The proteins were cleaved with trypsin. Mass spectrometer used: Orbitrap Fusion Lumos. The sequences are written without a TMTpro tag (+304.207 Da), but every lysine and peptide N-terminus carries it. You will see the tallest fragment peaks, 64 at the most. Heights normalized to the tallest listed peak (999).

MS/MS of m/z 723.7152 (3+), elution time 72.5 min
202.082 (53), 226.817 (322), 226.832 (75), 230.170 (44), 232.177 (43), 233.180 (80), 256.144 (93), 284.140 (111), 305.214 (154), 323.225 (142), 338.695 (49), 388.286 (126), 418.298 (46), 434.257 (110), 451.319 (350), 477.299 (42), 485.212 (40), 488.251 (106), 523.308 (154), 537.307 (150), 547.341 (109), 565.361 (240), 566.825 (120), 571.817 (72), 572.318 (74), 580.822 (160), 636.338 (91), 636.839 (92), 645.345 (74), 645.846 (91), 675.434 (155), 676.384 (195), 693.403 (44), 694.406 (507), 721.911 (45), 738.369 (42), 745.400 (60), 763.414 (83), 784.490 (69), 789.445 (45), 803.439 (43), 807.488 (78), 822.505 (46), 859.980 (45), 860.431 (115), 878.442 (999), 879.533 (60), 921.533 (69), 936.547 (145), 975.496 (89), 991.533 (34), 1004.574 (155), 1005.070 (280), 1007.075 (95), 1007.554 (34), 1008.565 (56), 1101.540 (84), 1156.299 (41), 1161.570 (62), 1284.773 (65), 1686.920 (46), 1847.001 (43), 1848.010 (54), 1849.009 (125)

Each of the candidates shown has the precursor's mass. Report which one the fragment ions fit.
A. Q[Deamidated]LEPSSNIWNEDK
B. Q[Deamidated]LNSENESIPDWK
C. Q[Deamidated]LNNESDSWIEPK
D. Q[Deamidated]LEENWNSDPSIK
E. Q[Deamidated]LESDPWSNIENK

E fits best. Matched b and y ions by option: 4 for A, 3 for B, 3 for C, 4 for D and 13 for E.

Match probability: 99%
Ion assignments:
451.319 → y1
565.361 → y2
694.406 → y3
807.488 → y4
921.533 → y5
1008.565 → y6
434.257 → b1
547.341 → b2
676.384 → b3
763.414 → b4
878.442 → b5
975.496 → b6
1161.570 → b7
991.533 → y6-NH3
738.369 → y10-H2O^2
745.400 → b4-H2O
860.431 → b5-H2O
202.082 → SN internal
256.144 → PW-CO internal
284.140 → PW internal
485.212 → PWSN internal
305.214 → intact tag